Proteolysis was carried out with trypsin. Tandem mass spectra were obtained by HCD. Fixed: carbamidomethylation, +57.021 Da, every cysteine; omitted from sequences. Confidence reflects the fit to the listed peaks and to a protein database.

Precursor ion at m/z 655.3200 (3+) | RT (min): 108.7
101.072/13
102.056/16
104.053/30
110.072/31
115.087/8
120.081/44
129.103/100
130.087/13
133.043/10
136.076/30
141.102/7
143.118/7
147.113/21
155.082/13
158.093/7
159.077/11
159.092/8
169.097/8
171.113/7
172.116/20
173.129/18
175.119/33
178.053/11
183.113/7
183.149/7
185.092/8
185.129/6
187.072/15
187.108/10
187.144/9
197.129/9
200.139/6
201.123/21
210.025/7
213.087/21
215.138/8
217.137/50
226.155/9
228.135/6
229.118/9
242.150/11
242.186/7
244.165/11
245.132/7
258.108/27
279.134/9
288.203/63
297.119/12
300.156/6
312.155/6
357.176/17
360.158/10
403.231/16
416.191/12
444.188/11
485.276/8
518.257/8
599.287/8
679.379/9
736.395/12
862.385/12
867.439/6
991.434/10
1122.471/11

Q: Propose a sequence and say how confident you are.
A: MLDAAVIKMEGGTEN[+0.9840]DLR, probability 99%

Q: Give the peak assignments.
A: 102.056 E immonium, 104.053 M immonium, 158.093 y1-NH3, 175.119 y1, 217.137 a2, 242.150 int AAV, 245.132 b2, 258.108 int DAA, 288.203 y2, 300.156 int LDA, 357.176 int DAAV, 360.158 b3, 403.231 y3, 518.257 y4, 862.385 y8, 991.434 y9, 1122.471 y10

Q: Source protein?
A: Serrate RNA effector molecule homolog (SRRT, Q9BXP5), residues 249 to 266.

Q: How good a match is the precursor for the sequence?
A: The computed m/z is 655.3203; the error is therefore -0.5 ppm.

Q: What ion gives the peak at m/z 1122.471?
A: The ion y10 accounts for m/z 1122.471: the last 10 residues (MEGGTENDLR), charge 1+.

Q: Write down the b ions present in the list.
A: b2 and b3.